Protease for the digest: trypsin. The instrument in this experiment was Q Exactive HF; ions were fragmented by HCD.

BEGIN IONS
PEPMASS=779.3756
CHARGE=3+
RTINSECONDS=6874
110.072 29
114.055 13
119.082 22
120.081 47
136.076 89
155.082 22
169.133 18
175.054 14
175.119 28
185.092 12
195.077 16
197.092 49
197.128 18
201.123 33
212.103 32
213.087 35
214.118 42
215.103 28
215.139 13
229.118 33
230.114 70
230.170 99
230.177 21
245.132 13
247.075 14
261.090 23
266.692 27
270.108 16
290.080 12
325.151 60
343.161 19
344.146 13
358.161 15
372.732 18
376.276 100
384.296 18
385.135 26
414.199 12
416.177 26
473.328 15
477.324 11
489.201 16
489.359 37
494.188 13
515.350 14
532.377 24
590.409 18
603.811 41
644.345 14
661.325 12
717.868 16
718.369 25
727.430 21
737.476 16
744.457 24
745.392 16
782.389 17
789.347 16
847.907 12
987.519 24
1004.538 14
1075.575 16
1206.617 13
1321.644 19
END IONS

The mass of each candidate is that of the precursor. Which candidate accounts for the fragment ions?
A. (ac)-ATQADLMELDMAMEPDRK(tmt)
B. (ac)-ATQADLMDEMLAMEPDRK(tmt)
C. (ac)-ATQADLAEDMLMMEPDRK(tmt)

Option A: (ac)-ATQADLMELDMAMEPDRK(tmt). Matched b and y ions stand at 18 for A, 13 for B and 11 for C.

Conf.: confident
Explained peaks: 114.055 [b1+], 197.092 [b2-H2O+], 215.103 [b2+], 230.170 [whole tag], 266.692 [y2++], 325.151 [b3-H2O+], 343.161 [b3+], 358.161 [int ELD], 372.732 [y4++], 376.276 [y1+], 414.199 [b4+], 416.177 [int TQAD], 489.201 [int DLME], 515.350 [y2-NH3+], 532.377 [y2+], 603.811 [y8++], 661.325 [y9++], 717.868 [y10++], 718.369 [y10++ M+1], 727.430 [y4-NH3+], 744.457 [y4+], 782.389 [y11++], 847.907 [y12++], 987.519 [y6-NH3+], 1004.538 [y6+], 1075.575 [y7+], 1206.617 [y8+], 1321.644 [y9+]